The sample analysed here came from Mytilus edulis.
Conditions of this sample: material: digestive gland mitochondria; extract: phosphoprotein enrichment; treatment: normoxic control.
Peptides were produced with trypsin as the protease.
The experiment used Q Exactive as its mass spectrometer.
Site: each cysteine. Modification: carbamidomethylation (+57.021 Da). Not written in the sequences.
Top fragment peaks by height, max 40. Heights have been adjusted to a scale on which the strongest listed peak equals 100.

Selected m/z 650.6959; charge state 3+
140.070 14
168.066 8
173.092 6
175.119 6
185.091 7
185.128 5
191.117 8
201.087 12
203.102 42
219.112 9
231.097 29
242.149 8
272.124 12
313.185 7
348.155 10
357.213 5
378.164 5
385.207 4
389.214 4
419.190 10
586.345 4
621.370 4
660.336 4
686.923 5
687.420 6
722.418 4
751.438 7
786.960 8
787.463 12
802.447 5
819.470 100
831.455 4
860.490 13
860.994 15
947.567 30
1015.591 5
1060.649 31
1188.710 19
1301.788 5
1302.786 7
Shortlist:
1) TEFAEALQLKPTSLFVR (confident, 99%)
Mods: none
Chemical formula: C90H144N22O26
Calculated mass: 1949.0622 Da
Matched intensity: 90%
Bonds covered: 12 of 16
From protein: DUOX (MEDL_49121, A0A8S3TS27)
Protein's organism: Mytilus edulis
Assignments:
AE-CO internal 173.09
y1 175.12
AL internal 185.13
FA-CO internal 191.12
AE internal 201.09
a2 203.10
FA internal 219.11
b2 231.10
LQ internal 242.15
AEA internal 272.12
ALQ internal 313.19
EFA internal 348.16
b3 378.16
AEAL internal 385.21
FAEA internal 419.19
y10-NH3²⁺ 586.35
y5 621.37
y12²⁺ 686.92
y12²⁺ M+1 687.42
y6 722.42
y13²⁺ 751.44
y14²⁺ 786.96
y14²⁺ M+1 787.46
y7-NH3 802.45
y7 819.47
y15²⁺ 860.49
y15²⁺ M+1 860.99
y8 947.57
y9 1060.65
y10 1188.71
y11 1301.79
y11 M+1 1302.79